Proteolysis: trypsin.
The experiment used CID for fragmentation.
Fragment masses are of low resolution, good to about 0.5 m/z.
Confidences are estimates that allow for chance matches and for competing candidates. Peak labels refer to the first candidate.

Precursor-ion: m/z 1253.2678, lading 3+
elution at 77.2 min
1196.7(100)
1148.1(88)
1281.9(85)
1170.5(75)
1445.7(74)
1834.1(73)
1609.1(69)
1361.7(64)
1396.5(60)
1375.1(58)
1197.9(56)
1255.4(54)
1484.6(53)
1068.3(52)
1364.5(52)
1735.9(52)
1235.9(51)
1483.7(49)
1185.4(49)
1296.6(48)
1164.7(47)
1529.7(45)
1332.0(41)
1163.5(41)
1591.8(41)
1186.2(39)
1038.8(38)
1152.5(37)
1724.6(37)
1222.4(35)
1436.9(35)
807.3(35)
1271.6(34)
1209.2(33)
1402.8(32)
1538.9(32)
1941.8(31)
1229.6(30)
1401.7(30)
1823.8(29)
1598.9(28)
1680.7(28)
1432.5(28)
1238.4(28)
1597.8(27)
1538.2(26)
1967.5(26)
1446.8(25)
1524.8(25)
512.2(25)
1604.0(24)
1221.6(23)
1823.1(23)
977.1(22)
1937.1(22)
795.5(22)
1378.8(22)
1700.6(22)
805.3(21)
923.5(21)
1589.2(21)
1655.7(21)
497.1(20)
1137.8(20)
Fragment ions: 1038.8 [y_9+] | 1185.4 [y_10+ +F] | 1445.7 [y_12+ +PY] | 805.3 [y_13++ +Y] | 1823.1 [y_15+ +VD] | 1137.8 [y_19++] | 1238.4 [y_21++ +AE] | 1281.9 [y_22++ +S] | 1609.1 [y_29++] | 1196.7 [b_12+] | 1483.7 [b_15+ +SAE] | 1597.8 [b_16+ +N] | 795.5 [b_8-NH3+] | 1148.1 [b_22-H2O++] | 1197.9 [b_12+ iso1] | 1446.8 [y_12+ iso1] | 1484.6 [b_15+ iso1] | 1598.9 [b_16+ iso1]
Shortlist:
1. AVEELAAQGVEVSAENPIQVDYPYFEASEVYANR - 90%
Molecular formula: C167H249N41O58
Theoretical neutral mass: 3756.7795 Da
Share of listed intensity explained: 34%
Organism: Butyrivibrio fibrisolvens
Order taken from the database: A1-L5, A6-V12, A14-E15, P17-Q19, V20-D21, P23-Y24, E26-R34